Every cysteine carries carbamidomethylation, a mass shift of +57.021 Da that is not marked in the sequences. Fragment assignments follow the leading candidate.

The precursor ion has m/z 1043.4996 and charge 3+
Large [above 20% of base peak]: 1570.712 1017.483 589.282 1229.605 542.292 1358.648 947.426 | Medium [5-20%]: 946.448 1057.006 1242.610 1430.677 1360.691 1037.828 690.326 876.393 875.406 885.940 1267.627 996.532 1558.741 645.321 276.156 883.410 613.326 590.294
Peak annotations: 276.16 y2, 542.29 int PATGSK, 589.28 y5, 645.32 b7, 690.33 y6, 875.41 b9, 876.39 y8, 885.94 b19^2, 946.45 b10, 947.43 y9, 1017.48 b11, 1037.83 precursor-17^3, 1229.61 y12, 1242.61 y25^2, 1358.65 y13, 1430.68 b16, 1558.74 b17, 1570.71 y15
Rank 1: KGEGTTATEAAPATGSKPDEPGKAGETPSEEK
How sure: highly likely
PTMs: none
Molecular formula: C129H210N36O54
Calculated mass: 3127.4793 Da
Intensity explained: 88%
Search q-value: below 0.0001
From protein: Neuromodulin (EGK_11312, G7MKD0)
Organism: Macaca mulatta
Precursor neutral mass: 3127.477 Da
Order taken from the database: K1-A7, T8-E9, P12-S16, P18-D19, P21-K23, G25-E26, P28-E30, E31-K32

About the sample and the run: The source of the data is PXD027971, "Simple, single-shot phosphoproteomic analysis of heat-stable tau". Organisms in this study: Macaca mulatta and Rattus norvegicus. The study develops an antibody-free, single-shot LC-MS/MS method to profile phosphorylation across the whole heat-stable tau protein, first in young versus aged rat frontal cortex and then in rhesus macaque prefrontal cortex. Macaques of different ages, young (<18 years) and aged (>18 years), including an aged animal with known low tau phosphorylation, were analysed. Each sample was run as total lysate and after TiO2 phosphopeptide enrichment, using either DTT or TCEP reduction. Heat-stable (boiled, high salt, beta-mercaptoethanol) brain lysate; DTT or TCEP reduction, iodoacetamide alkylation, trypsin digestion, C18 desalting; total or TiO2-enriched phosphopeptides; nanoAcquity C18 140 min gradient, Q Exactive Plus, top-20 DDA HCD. Sample details: material: dorsolateral prefrontal cortex; time: 19.5 years of age; age group: aged, low tau phosphorylation; extract: heat-stable fraction, total lysate (unenriched). The digestion used trypsin.